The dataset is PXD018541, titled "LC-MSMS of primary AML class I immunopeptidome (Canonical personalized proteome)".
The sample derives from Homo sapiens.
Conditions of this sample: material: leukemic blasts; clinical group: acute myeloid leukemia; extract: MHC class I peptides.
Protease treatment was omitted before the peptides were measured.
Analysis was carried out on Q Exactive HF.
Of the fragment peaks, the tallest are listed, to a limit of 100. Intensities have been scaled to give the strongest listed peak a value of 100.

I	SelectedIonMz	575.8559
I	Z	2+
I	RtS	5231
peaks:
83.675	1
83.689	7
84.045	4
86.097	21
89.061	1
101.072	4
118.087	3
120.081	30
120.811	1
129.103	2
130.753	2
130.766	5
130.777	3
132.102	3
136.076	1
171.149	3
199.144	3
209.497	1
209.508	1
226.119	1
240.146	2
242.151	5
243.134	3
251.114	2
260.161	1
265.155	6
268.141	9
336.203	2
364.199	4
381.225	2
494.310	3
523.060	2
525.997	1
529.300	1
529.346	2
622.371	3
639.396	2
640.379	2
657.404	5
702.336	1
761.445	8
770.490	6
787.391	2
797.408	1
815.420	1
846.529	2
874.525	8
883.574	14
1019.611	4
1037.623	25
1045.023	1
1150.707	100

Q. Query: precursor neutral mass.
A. By the relation M = (m/z − 1.00728) × 2, M is 1149.697 Da.

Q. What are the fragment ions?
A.
ion	m/z
a1	84.045
imm. L/I	86.097
imm. Q	101.072
y1	132.102
a2	240.146
y2-18	242.151
y2-17	243.134
b2-17	251.114
y2	260.161
b2	268.141
b3-17	364.199
b3	381.225
b4	494.310
y4	529.346
b5	622.371
y5-17	640.379
y5	657.404
b6-17	761.445
y6	770.490
b7-17	874.525
y7	883.574
b8	1019.611
prec	1150.707

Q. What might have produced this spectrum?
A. (-17.03)-QRILQRLQL
Certainty: very strong

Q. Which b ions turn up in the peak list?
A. b2, b3, b4, b5 and b8.